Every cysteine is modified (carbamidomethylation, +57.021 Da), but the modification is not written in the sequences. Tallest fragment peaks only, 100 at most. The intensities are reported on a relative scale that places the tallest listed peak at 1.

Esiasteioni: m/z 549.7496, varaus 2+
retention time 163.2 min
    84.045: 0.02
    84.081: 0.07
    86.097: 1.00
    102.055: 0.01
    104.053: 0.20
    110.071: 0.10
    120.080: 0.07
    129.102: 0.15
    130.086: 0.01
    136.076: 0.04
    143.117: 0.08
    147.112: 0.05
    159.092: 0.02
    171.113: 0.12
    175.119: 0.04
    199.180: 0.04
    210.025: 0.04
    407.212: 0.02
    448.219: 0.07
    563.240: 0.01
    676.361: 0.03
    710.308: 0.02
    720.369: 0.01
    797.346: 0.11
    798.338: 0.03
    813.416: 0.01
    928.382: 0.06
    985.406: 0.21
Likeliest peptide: IGMSFDWDK (70%); LGMSFDWDK (25%)
Mass alone cannot separate the I and L versions.
Observed mass: 1097.485 Da
Peak identities for the first candidate: 147.112 y1; 448.219 y3; 563.240 y4; 710.308 y5; 797.346 y6; 928.382 y7; 985.406 y8; 171.113 b2; 129.102 y1-H2O; 130.086 y1-NH3; 143.117 a2; 84.081 Imm-K-NH3; 86.097 Imm-L/I; 104.053 Imm-M; 120.080 Imm-F; 159.092 Imm-W

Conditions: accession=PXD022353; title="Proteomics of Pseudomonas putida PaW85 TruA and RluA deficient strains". The material is from Pseudomonas putida KT2440. Conditions of this sample: strain: PaW85 (KT2440 isogenic); material: whole cells; genotype: truA deletion; medium: M9 glucose + casamino acids; time: mid-log phase. The proteins underwent trypsin digestion. For these measurements the instrument was LTQ Orbitrap XL.